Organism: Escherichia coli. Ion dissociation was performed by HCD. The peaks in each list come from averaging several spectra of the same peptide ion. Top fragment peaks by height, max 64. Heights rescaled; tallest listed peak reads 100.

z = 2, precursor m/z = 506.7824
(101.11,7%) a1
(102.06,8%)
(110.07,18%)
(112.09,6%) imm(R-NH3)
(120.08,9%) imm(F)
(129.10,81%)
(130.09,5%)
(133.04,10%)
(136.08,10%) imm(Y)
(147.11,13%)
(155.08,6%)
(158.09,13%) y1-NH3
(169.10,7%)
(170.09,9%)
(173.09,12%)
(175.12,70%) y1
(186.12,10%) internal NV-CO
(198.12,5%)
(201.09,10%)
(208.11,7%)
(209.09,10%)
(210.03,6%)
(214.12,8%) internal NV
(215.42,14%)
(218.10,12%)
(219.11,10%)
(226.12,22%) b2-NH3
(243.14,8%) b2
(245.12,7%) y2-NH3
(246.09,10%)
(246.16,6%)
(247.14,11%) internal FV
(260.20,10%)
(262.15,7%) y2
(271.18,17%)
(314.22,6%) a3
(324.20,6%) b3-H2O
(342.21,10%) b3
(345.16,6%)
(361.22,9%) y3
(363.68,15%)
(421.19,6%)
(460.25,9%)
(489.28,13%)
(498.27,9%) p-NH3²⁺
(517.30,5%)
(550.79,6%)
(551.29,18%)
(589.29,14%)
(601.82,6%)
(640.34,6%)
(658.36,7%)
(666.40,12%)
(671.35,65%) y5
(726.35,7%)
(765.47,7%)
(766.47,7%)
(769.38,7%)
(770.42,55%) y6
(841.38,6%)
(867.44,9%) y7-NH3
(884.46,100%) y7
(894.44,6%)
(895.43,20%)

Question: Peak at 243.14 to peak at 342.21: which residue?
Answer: Difference 99.07, in line with valine (V) (residue mass 99.07).

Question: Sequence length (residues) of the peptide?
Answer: Its length is 8 residues.

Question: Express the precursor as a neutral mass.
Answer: In daltons, 1011.550, from (m/z − 1.00728) × 2.

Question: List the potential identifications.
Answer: KNVYFVSR
Chance of being right: 99%
Runners-up: n/a

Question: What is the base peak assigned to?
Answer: m/z 884.46 = y7; the last 7 residues (NVYFVSR), charge 1+.

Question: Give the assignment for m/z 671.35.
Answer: At m/z 671.35: y5, corresponding to the last 5 residues (YFVSR), charge 1+.